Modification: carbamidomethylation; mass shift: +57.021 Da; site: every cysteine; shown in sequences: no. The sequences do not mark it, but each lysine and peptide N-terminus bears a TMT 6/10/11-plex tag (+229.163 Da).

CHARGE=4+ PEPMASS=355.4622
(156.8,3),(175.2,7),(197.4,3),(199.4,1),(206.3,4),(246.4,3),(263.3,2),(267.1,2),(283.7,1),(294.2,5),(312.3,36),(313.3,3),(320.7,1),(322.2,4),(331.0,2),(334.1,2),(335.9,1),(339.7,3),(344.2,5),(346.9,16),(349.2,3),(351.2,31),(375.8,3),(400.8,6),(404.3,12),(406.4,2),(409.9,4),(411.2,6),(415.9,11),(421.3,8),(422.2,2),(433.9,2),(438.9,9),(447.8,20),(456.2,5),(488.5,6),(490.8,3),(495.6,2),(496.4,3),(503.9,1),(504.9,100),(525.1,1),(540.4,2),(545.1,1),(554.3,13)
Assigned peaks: {"y(1)": 175.2, "y(2)": 312.3, "y(3)": 411.2, "b(3)++": 404.3, "b(4)++": 447.8, "b(5)++": 504.9, "b(6)++": 554.3, "b(7)+++": 415.9, "b(4)-H2O++": 438.9, "precursor-H2O++++": 351.2}
Best candidate: KYGSNVHR (0.99)
Modifications: only the fixed ones
Chemical formula: C57[13C]8H105N17[15N]2O16
Calculated mass: 1417.8196 Da
Error: +0.1 ppm
Matched intensity: 68%
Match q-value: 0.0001
Source protein: Neurabin-2 (Ppp1r9b, Q6R891)

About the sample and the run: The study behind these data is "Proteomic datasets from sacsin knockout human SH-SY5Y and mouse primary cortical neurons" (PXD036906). The sample is from Mus musculus. Enzyme: trypsin. Peptide fragmentation: CID. Expect fragment mass errors of up to 0.5 m/z.